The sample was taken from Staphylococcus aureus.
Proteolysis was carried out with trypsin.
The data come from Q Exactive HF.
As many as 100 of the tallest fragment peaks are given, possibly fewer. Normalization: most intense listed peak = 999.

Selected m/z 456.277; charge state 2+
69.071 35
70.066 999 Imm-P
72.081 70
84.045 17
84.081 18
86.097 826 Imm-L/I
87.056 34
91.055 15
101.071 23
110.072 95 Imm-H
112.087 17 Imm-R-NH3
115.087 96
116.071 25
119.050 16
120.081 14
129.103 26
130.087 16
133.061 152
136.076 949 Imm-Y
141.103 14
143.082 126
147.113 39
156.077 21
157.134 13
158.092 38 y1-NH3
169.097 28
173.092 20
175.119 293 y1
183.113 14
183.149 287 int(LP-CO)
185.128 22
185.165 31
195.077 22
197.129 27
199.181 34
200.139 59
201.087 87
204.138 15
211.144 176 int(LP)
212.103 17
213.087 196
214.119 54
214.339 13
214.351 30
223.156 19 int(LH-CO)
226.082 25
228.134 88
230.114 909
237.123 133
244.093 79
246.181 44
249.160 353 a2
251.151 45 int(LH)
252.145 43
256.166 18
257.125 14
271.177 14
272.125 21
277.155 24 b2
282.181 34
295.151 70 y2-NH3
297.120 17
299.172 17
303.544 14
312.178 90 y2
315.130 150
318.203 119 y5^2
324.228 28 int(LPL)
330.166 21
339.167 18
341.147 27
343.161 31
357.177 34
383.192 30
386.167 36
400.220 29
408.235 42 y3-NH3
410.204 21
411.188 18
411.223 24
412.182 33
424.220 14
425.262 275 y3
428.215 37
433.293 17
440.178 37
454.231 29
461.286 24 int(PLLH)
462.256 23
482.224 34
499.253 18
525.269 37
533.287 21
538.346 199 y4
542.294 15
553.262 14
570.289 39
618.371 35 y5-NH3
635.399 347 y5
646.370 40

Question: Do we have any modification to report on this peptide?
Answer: Negative.

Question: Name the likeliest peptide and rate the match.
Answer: YLPLLHR (0.90)

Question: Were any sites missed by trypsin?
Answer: No.

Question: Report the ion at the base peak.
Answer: The peak at m/z 70.066 is Imm-P: the immonium ion of proline.

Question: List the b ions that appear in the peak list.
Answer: b2.